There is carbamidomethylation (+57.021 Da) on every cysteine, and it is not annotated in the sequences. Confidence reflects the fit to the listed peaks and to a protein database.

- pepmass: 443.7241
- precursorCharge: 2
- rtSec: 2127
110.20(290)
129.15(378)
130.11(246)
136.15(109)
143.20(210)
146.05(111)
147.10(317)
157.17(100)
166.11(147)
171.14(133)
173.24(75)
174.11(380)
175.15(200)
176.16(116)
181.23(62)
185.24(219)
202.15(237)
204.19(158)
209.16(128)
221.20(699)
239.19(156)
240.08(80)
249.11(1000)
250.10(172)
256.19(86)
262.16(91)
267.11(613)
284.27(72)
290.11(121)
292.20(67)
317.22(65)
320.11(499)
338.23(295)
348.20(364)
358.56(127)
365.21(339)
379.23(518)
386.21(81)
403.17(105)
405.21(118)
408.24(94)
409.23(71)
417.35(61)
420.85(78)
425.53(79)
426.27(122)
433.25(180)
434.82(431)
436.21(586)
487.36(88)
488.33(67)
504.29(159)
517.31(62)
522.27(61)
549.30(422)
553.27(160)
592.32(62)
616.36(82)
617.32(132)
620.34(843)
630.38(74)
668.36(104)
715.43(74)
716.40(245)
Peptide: EHALAW[Dioxidation]K
Posterior probability: 90%
Theoretical neutral mass: 885.4345 Da; Share of listed intensity explained: 55%; Measured neutral mass: 885.434 Da; Residues the ladder does not order: none
Fragment assignments: 110.20 = immonium H, 129.15 = y1-H2O, 147.10 = y1, 239.19 = a2, 249.11 = b2-H2O, 267.11 = b2, 320.11 = b3-H2O, 338.23 = b3, 348.20 = y2-NH3, 365.21 = y2, 379.23 = y6^2+, 433.25 = b4-H2O, 434.82 = prec-H2O^2+, 436.21 = y3, 504.29 = b5-H2O, 522.27 = b5, 549.30 = y4, 620.34 = y5

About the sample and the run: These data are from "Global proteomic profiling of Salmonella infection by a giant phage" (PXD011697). The sample under study is from Salmonella phage SPN3US. Sample details: material: cells; medium: M9CA medium with glucose. Cleaved with trypsin. Instrument: Orbitrap Fusion Lumos. Expect fragment mass errors of up to 0.5 m/z.